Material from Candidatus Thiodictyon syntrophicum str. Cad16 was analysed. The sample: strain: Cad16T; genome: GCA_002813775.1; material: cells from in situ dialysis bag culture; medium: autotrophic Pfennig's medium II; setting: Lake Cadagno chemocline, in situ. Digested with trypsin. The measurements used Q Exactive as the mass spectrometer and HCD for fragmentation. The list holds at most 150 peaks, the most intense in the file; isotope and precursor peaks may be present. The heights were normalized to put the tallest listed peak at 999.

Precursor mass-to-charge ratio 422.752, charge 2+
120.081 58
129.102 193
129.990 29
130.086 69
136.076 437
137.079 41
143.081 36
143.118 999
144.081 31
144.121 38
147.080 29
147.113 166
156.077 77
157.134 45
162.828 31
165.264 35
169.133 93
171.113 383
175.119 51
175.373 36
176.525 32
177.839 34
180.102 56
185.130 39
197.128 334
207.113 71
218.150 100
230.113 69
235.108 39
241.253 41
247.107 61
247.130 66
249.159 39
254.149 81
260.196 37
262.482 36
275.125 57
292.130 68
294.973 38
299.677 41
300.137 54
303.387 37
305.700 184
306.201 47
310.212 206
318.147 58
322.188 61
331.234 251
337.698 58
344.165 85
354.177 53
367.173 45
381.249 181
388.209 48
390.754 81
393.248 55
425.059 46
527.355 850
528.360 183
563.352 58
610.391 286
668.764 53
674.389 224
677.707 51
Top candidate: GLM(ox)PVLAK
Confidence: 99%
PTMs: oxidation on M3; Molecular formula: C38H69N9O10S; Intensity explained: 72%; Protein match: Thioredoxin (THSYN_08495, A0A2K8U5X0); Position in protein: 42-49; Protein's organism: Candidatus Thiodictyon; Observed mass: 843.489 Da; Order not shown by the fragments: G1-L2, P4-V5
Matched peaks: 129.102 (y1-H2O) | 130.086 (y1-NH3) | 143.118 (a2) | 144.121 (a2 iso1) | 147.113 (y1) | 157.134 (int. LA-CO) | 169.133 (int. PV-CO) | 171.113 (b2) | 185.130 (int. LA) | 197.128 (int. PV) | 218.150 (y2) | 254.149 (b3-CH4SO) | 300.137 (b3-H2O) | 305.700 (y6-CH4SO 2+) | 306.201 (y6-CH4SO 2+ iso1) | 310.212 (int. PVL) | 318.147 (b3) | 331.234 (y3) | 337.698 (y6 2+) | 344.165 (int. M(ox)PV) | 381.249 (int. PVLA) | 390.754 (precursor-CH4SO 2+) | 527.355 (y5) | 528.360 (y5 iso1) | 563.352 (b6-CH4SO) | 610.391 (y6-CH4SO) | 674.389 (y6)